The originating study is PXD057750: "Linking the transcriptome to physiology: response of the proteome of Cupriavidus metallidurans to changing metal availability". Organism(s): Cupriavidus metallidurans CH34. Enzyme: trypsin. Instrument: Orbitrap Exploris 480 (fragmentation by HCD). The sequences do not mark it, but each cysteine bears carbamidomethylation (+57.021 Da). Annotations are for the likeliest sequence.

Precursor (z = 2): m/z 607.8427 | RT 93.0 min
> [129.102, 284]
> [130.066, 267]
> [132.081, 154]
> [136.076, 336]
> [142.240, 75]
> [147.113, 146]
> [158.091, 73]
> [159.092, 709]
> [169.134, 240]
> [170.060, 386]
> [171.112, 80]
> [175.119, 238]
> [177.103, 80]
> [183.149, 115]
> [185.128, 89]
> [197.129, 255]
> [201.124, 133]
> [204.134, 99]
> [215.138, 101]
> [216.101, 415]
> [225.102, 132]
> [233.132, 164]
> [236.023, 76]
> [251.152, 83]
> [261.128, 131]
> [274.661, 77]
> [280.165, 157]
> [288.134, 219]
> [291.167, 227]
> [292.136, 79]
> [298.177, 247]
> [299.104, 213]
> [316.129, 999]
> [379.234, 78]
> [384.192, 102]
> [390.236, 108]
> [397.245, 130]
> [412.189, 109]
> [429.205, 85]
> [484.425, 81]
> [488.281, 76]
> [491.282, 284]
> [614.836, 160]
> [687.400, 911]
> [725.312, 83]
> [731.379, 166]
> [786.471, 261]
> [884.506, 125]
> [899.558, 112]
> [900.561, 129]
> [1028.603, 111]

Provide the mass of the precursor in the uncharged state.
1213.671 Da = 2 × (m/z − 1.00728).

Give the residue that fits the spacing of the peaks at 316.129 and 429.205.
The residue mass of leucine or isoleucine (L/I) is 113.084, which matches the gap of 113.076.

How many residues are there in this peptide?
11 residues long.

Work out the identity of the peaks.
{"y1+": 147.113, "y2+": 204.134, "y3+": 291.167, "y4+": 390.236, "y5+": 491.282, "y7+": 687.400, "y8+": 786.471, "y9+": 899.558, "y10+": 1028.603, "b2+": 316.129, "b3+": 429.205, "y1-H2O+": 129.102, "a2+": 288.134, "int. VP-CO": 169.134, "int. VP": 197.129, "int. VT": 201.124, "int. PVT-H2O": 280.165, "int. PVT": 298.177, "int. VPVT": 397.245, "imm W": 159.092}

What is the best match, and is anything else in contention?
- WEIVPVTVSGK - 99%

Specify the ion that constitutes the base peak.
The ion observed at m/z 316.129 is b2+. It represents the first 2 residues (WE), charge 1+.

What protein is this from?
Acetyl-CoA acetyltransferase (atoB, Q1LS84), residues 200 to 210.